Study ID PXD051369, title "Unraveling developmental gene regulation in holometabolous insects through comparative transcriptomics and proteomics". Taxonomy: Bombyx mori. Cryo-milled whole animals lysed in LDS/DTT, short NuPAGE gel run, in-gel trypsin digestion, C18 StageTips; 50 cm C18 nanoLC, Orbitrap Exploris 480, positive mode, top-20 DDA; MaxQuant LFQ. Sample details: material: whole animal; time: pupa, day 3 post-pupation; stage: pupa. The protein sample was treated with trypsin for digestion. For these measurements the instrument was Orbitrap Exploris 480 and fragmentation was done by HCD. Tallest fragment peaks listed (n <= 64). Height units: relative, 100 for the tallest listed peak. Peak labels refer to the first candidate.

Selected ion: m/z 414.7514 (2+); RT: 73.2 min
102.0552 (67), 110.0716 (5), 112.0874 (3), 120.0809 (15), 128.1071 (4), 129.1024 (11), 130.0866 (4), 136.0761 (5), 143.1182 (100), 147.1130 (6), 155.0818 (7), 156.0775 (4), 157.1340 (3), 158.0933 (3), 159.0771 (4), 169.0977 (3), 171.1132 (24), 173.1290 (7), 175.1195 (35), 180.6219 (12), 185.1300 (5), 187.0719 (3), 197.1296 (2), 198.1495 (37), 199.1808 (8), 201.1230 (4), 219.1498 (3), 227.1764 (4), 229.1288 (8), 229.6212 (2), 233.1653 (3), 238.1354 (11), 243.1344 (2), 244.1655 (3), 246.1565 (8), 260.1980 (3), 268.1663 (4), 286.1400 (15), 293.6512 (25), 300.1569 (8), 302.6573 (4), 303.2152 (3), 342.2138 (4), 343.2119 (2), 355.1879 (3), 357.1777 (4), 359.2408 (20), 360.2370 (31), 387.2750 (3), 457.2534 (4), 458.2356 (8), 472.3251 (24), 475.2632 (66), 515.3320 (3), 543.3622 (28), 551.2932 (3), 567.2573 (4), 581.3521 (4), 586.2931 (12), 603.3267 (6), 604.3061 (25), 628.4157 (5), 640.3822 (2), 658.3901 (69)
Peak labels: R-17 immonium 112.0874 | a(2) 143.1182 | int. AL-28 157.1340 | y(1)-17 158.0933 | int. DA-28 159.0771 | b(2) 171.1132 | y(1) 175.1195 | int. AL 185.1300 | int. DA 187.0719 | int. LI-28 199.1808 | int. LI 227.1764 | y(2)-17 229.1288 | y(2) 246.1565 | b(3) 286.1400 | int. LDA 300.1569 | y(3)-17 342.2138 | b(4) 357.1777 | y(3) 359.2408 | y(4) 472.3251 | y(5) 543.3622 | y(6)-18 640.3822 | y(6) 658.3901
Sequence: GLDALIAR, 0.99
Mods: none
Chemical formula: C36H65N11O11
Calculated monoisotopic mass: 827.4865 Da
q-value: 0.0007